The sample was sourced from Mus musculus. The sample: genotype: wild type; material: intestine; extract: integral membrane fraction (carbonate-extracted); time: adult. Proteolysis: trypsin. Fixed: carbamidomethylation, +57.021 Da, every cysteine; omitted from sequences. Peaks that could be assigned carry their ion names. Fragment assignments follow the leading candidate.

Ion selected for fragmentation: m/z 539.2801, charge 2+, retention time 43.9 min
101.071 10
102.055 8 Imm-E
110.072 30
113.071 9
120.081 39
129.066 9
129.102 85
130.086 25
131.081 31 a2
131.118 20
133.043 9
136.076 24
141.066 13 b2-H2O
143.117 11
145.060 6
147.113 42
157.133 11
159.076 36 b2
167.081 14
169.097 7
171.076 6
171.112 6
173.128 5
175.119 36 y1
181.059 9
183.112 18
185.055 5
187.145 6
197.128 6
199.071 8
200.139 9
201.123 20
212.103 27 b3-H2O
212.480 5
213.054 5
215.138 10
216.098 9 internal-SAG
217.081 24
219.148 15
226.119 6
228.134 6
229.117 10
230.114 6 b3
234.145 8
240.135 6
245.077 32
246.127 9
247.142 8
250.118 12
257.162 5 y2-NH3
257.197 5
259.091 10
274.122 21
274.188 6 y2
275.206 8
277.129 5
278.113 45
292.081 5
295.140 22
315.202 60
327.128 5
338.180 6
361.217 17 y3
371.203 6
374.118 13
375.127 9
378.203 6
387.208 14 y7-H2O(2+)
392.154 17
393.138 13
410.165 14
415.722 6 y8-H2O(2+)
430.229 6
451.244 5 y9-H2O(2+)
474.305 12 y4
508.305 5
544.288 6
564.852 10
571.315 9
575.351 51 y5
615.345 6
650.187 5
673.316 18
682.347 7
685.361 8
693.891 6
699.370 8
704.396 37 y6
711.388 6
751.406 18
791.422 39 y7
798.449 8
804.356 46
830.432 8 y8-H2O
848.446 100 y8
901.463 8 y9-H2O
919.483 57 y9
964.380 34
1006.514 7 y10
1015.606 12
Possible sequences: {"ASAGSETLSVR": 0.99}
Error: -0.5 ppm; Bonds covered: 10 of 10; Protein match: DnaJ homolog subfamily C member 22 (Dnajc22, Q8CHS2); Position in protein: 171-181; Species: Mus musculus; Measured neutral mass: 1076.546 Da